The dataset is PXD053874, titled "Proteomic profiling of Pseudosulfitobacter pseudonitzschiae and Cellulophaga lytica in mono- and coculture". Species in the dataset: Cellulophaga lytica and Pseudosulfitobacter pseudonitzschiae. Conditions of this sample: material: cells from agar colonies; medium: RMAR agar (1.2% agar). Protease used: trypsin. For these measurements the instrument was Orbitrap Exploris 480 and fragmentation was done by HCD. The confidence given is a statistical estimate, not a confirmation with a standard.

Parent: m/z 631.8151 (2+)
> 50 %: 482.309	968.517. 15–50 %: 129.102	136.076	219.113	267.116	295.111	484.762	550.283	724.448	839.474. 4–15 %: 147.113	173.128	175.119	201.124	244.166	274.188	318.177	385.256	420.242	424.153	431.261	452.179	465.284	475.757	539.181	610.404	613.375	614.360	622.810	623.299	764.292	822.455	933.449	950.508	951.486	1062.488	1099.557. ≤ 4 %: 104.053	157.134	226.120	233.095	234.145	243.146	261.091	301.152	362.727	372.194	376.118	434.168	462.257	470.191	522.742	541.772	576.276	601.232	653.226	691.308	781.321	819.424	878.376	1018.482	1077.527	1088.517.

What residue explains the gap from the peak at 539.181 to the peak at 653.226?
The gap comes to 114.045. The residue that fits is asparagine (N), residue mass 114.043.

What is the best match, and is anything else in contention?
YMEDNKPPIR
Est. probability: 99%

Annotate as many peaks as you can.
y4 482.309
y8 968.517
a2 267.116
y7 839.474
y9^2+ 550.283
imm. Y 136.076
y6 724.448
y8^2+ 484.762
b2 295.111
precursor-NH3^2+ 623.299
y5 610.404
y1 175.119
y9 1099.557
y8-H2O^2+ 475.757
y8-NH3 951.486
y3 385.256
b4 539.181
b3 424.153
y8-H2O 950.508
b6-NH3 764.292
precursor-H2O^2+ 622.810
y7^2+ 420.242
y4-NH3 465.284
y7-NH3 822.455
internal NK 243.146
y6^2+ 362.727
b5 653.226
internal ME 261.091
b6 781.321
imm. M 104.053
internal ME-CO 233.095
b9 1088.517
internal MED 376.118
b7 878.376
y9-NH3^2+ 541.772
Another precursor seems to contribute: SLENKDGEGWK, 2+, precursor 631.81. Ions: y1 147.113, b2 201.124, y5 576.276, y6 691.308, y8 933.449, y9 1062.488